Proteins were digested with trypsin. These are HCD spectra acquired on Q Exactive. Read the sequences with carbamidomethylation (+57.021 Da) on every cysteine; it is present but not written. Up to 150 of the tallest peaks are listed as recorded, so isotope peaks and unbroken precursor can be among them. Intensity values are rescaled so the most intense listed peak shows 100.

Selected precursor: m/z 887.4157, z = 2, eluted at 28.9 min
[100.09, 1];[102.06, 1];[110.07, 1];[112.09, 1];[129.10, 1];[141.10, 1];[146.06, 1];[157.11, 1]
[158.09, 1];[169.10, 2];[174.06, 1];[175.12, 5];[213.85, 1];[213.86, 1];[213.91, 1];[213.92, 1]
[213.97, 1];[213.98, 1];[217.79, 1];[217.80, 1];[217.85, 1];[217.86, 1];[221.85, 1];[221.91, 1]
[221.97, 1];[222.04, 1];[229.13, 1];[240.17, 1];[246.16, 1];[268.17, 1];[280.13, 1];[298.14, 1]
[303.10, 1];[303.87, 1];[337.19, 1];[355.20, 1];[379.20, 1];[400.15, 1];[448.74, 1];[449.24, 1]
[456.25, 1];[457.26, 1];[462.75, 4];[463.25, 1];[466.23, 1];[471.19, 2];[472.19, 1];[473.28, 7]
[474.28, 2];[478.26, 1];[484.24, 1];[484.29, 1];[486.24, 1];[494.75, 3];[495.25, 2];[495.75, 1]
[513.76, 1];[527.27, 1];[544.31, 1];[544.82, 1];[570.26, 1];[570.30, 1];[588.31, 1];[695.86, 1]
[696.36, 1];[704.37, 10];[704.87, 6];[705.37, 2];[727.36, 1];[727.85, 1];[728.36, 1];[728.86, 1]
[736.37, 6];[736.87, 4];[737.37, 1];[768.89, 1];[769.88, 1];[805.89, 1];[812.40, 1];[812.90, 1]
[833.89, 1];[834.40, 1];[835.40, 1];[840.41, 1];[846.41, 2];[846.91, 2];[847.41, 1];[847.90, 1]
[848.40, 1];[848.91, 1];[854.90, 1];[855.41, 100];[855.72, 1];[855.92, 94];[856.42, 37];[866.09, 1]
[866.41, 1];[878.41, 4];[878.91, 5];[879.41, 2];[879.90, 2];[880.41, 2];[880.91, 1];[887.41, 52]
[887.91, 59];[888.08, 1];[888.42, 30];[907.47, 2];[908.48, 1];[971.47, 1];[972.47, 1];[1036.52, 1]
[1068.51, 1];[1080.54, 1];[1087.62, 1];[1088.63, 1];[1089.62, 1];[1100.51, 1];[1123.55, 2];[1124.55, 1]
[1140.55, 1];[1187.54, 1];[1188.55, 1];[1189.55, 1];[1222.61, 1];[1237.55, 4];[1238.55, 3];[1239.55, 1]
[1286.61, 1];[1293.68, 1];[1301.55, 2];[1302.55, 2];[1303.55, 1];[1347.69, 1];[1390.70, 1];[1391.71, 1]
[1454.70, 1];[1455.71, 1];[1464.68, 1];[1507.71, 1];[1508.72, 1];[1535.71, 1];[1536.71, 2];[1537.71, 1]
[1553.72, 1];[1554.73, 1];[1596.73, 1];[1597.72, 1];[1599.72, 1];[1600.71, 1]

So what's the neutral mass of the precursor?
The neutral mass is 1772.817 Da, from (m/z − 1.00728) × 2.

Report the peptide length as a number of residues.
A total of 15 residues.

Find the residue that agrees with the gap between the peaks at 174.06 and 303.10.
Here the gap is 129.04, a match for glutamate (E) with its residue mass of 129.04.

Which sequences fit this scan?
[+42.0106]-MEPAVSEPM[+15.9949]RDQVAR (0.99)

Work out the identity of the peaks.
- y1, 175.12
- y2, 246.16
- y4, 473.28
- y5, 588.31
- y8 2+, 494.75
- y13 2+, 736.37
- b1, 174.06
- b2, 303.10
- b3, 400.15
- b4, 471.19
- b5, 570.26
- b11, 1301.55
- b14, 1599.72
- y1-H2O, 157.11
- y1-NH3, 158.09
- y2-NH3, 229.13
- y4-NH3, 456.25
- y5-H2O, 570.30
- y8-NH3, 971.47
- y8-CH4SO 2+, 462.75
- y8-NH3 2+, 486.24
- y9-NH3, 1100.51
- y10-NH3, 1187.54
- y11-NH3, 1286.61
- y13-NH3, 1454.70
- y13-CH4SO 2+, 704.37
- y13-H2O 2+, 727.36
- y13-NH3 2+, 727.85
- b11-CH4SO, 1237.55
- b13-CH4SO, 1464.68
- b14-CH4SO, 1535.71
- a1, 146.06
- precursor-CH4SO 2+, 855.41
- precursor-H2O 2+, 878.41
- precursor-NH3 2+, 878.91
- precursor 2+, 887.41
- internal PAV, 268.17
- internal EPA-H2O, 280.13
- internal EPA, 298.14
- internal PAVS, 355.20
- internal PAVSE, 484.24
- imm E, 102.06
- imm R-NH3, 112.09
- y8-CH4SO 2+ iso1, 463.25
- b4 iso1, 472.19
- y4 iso1, 474.28
- y8 2+ iso1, 495.25
- y8 2+ iso2, 495.75
- y13-CH4SO 2+ iso1, 704.87
- y13-CH4SO 2+ iso2, 705.37
- y13-NH3 2+ iso1, 728.36
- y13-NH3 2+ iso2, 728.86
- y13 2+ iso1, 736.87
- y13 2+ iso2, 737.37
- precursor-CH4SO 2+ iso1, 855.92
- precursor-CH4SO 2+ iso2, 856.42
- precursor-NH3 2+ iso1, 879.41
- precursor-NH3 2+ iso2, 879.90
- precursor-NH3 2+ iso3, 880.41
- precursor 2+ iso1, 887.91
- precursor 2+ iso2, 888.42
- y8-NH3 iso1, 972.47
- y10-NH3 iso1, 1188.55
- y10-NH3 iso2, 1189.55
- b11-CH4SO iso1, 1238.55
- b11-CH4SO iso2, 1239.55
- b11 iso1, 1302.55
- b11 iso2, 1303.55
- y13-NH3 iso1, 1455.71
- b14-CH4SO iso1, 1536.71
- b14-CH4SO iso2, 1537.71
- b14 iso1, 1600.71

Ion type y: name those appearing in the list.
y1, y2, y4, y5, y8 and y13.

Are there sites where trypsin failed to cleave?
The missed-cleavage count is 1, with no cut after R10.

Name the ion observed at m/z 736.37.
You are looking at y13 2+ at m/z 736.37, which corresponds to the last 13 residues (PAVSEPMRDQVAR), charge 2+.

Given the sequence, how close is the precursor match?
-1.0 ppm, based on a calculated m/z of 887.4166.